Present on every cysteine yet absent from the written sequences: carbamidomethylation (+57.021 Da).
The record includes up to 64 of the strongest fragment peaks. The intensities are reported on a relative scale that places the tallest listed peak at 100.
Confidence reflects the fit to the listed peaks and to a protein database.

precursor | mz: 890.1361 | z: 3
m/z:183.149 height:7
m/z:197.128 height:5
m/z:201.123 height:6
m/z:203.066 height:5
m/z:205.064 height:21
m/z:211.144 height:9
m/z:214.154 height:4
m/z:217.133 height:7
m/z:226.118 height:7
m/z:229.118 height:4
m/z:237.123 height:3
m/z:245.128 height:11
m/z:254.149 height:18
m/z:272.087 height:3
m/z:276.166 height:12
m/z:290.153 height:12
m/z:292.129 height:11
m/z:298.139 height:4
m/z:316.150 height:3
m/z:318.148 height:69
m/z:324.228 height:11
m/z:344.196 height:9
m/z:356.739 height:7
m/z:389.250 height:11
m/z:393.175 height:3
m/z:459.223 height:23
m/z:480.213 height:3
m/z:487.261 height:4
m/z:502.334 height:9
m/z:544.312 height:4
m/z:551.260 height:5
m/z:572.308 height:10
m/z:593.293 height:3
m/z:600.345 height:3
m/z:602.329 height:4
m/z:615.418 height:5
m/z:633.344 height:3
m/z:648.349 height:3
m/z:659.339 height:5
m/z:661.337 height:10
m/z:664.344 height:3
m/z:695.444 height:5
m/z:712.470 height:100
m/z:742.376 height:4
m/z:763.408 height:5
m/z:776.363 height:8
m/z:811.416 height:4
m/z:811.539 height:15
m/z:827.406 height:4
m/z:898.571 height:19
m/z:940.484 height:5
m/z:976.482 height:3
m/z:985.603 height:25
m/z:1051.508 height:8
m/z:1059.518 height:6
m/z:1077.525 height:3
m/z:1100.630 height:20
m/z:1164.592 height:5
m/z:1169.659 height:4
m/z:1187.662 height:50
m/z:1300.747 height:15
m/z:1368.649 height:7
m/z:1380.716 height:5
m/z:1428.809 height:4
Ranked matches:
1. M(+15.99)GIPFVDLSTYQISDSSVPLLITR (99%)
Modifications: oxidation on M1
Mass error: +1.3 ppm
Backbone bonds with an ion: 18 of 23
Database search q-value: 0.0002
From protein: Type II secretion system protein E (Cthe_1107, A3DEG0)
Residues: 61-84
Precursor neutral mass: 2667.386 Da
Identified fragments: 183.149 is int IP-CO; 197.128 is int VP; 201.123 is int LS; 203.066 is int SD; 205.064 is b2; 211.144 is int IP; 217.133 is int PF-CO; 229.118 is int DL; 245.128 is int PF; 254.149 is b3-CH4SO; 276.166 is y2; 290.153 is a3; 292.129 is int YQ; 298.139 is int DLS-H2O; 316.150 is int DLS; 318.148 is b3; 324.228 is int PLL; 344.196 is int PFV; 356.739 is y6(2+); 389.250 is y3; 393.175 is int TYQ; 459.223 is int PFVD; 502.334 is y4; 572.308 is int PFVDL; 615.418 is y5; 633.344 is a6; 659.339 is int PFVDLS; 661.337 is b6; 695.444 is y6-NH3; 712.470 is y6; 776.363 is b7; 811.539 is y7; 898.571 is y8; 976.482 is b9; 985.603 is y9; 1059.518 is b10-H2O; 1077.525 is b10; 1100.630 is y10; 1169.659 is y11-H2O; 1187.662 is y11; 1300.747 is y12; 1368.649 is b12; 1428.809 is y13

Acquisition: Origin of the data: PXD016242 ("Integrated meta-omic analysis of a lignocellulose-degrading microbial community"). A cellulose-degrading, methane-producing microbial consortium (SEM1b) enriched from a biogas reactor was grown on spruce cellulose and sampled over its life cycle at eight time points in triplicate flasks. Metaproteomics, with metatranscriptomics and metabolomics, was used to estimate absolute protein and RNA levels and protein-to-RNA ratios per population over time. Sample conditions: organism: SEM1b microbial consortium (Ruminiclostridium thermocellum, Coprothermobacter proteolyticus, Methanothermobacter thermautotrophicus and others); material: cells from culture; medium: spruce cellulose medium; time: 18 h. Digestion protease: trypsin. The mass spectrometer used was Q Exactive, with HCD as the fragmentation method.